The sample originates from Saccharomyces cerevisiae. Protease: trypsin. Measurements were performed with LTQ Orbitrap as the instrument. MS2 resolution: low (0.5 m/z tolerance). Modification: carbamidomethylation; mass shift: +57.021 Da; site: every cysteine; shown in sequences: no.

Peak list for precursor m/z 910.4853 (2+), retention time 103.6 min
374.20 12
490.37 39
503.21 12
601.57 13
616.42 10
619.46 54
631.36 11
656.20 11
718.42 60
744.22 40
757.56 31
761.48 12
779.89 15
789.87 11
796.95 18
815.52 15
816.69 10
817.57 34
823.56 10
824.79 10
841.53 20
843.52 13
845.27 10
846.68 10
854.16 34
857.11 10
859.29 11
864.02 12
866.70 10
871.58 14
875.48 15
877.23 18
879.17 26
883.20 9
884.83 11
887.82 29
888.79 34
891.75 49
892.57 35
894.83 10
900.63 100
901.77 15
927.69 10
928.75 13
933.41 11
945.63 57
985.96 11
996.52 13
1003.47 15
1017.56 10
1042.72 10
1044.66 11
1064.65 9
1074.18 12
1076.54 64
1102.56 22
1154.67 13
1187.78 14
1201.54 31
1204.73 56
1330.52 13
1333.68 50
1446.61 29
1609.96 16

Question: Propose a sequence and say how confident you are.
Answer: LPYLEQMQVVETLTR (99%)

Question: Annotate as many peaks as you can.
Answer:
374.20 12 b3
490.37 39 y4
503.21 12 ?
601.57 13 ?
616.42 10 b5
619.46 54 y5
631.36 11 ?
656.20 11 ?
718.42 60 y6
744.22 40 b6
757.56 31 ?
761.48 12 ?
779.89 15 ?
789.87 11 ?
796.95 18 ?
815.52 15 ?
816.69 10 ?
817.57 34 y7
823.56 10 ?
824.79 10 ?
841.53 20 ?
843.52 13 ?
845.27 10 ?
846.68 10 ?
854.16 34 y14^2
857.11 10 ?
859.29 11 ?
864.02 12 ?
866.70 10 ?
871.58 14 ?
875.48 15 b7
877.23 18 ?
879.17 26 ?
883.20 9 ?
884.83 11 ?
887.82 29 ?
888.79 34 ?
891.75 49 ?
892.57 35 ?
894.83 10 ?
900.63 100 ?
901.77 15 ?
927.69 10 ?
928.75 13 ?
933.41 11 ?
945.63 57 y8
985.96 11 ?
996.52 13 ?
1003.47 15 b8
1017.56 10 ?
1042.72 10 ?
1044.66 11 ?
1064.65 9 ?
1074.18 12 ?
1076.54 64 y9
1102.56 22 b9
1154.67 13 ?
1187.78 14 ?
1201.54 31 b10
1204.73 56 y10
1330.52 13 b11
1333.68 50 y11
1446.61 29 y12
1609.96 16 y13

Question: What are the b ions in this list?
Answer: b3, b5, b6, b7, b8, b9, b10 and b11.

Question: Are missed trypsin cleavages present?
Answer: No missed cleavages.